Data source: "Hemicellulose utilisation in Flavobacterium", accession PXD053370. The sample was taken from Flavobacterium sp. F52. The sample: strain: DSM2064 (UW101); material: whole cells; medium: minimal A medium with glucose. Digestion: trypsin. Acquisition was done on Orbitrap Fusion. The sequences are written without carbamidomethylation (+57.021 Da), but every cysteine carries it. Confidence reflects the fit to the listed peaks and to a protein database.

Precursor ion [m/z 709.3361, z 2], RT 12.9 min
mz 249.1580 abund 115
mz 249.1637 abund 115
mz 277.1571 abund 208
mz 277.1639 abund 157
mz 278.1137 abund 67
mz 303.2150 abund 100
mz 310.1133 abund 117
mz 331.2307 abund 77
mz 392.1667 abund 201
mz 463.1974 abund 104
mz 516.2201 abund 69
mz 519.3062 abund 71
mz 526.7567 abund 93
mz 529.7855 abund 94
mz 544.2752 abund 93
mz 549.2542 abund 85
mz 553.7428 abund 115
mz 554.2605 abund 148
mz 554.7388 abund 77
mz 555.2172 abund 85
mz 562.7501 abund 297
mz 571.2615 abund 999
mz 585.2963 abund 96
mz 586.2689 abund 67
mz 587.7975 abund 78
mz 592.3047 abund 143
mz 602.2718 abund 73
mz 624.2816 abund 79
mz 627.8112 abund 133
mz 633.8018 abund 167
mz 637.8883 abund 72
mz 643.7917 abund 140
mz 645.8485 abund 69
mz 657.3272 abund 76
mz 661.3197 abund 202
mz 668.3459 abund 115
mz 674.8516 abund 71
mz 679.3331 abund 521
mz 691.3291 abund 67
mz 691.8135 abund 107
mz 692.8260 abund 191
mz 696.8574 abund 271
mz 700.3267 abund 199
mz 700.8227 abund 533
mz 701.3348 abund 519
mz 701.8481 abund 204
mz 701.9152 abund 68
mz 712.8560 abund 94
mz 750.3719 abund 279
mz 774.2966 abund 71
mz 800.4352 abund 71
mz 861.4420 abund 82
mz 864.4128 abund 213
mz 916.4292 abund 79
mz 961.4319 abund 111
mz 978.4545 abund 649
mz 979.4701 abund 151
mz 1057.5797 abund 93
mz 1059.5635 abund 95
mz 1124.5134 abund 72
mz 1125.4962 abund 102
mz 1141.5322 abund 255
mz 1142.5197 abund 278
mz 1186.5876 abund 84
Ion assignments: 249.1580 a2 | 277.1571 b2 | 278.1137 YN internal | 303.2150 y2 | 554.2605 b4 | 562.7501 y10-NH3++ | 571.2615 y10++ | 592.3047 y5 | 627.8112 y11++ | 661.3197 y6-H2O | 679.3331 y6 | 700.3267 p-H2O++ | 700.8227 p-NH3++ | 750.3719 y7 | 864.4128 y8 | 961.4319 y9-NH3 | 978.4545 y9 | 1124.5134 y10-NH3 | 1141.5322 y10
Peptide matches:
- YIYNNASSSDKR [0.99]
Chemical formula: C60H92N18O22 | Theoretical neutral mass: 1416.6634 Da | Mass error: -4.0 ppm | Backbone bonds with an ion: 8 of 11